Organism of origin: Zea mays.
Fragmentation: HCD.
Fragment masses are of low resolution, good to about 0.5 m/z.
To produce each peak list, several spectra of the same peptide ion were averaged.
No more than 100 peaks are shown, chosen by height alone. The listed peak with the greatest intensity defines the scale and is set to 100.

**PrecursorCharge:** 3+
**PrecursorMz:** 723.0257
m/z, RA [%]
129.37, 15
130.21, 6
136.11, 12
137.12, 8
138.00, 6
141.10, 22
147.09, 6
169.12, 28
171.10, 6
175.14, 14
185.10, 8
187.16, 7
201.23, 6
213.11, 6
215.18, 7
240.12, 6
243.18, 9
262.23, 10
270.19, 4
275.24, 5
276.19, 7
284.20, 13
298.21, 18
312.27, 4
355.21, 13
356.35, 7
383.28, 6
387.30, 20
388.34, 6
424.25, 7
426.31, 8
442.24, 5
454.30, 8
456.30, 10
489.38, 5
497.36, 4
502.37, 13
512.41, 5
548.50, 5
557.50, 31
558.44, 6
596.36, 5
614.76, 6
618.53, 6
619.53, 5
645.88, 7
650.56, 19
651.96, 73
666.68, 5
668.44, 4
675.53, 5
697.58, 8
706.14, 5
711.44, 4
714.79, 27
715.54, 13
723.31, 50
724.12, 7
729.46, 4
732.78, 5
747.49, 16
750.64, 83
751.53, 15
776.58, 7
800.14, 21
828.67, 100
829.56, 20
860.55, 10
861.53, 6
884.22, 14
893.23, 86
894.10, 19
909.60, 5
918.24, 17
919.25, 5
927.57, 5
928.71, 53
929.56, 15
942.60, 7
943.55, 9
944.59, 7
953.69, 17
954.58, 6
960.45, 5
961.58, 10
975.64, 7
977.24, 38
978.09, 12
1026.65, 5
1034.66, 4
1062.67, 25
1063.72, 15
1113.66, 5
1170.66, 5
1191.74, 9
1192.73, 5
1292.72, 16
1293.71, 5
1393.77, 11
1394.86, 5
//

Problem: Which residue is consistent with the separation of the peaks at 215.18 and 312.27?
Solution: The observed gap, 97.09, agrees with the residue mass of proline (P), 97.05.

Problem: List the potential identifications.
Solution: VDPAEGVAEADATARPDDIVR - confident

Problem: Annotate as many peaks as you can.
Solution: 828.67 y16(2+), 893.23 y17(2+), 750.64 y14(2+), 651.96 y19(3+), 928.71 y18(2+), 977.24 y19(2+), 557.50 y10(2+), 714.79 y13(2+), 800.14 y15(2+), 387.30 y3, 650.56 y12(2+), 175.14 y1, 502.37 y4, 355.21 a4, 284.20 a3, 215.18 b2, 187.16 a2, 388.34 y3 isotope, 614.76 y11(2+), 383.28 b4, 512.41 b5, 1113.66 y10, 668.44 b7, 312.27 b3, 1034.66 y20(2+)

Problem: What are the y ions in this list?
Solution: y1, y3, y4, y10, y11, y12, y13, y14, y15, y16, y17, y18, y19 and y20.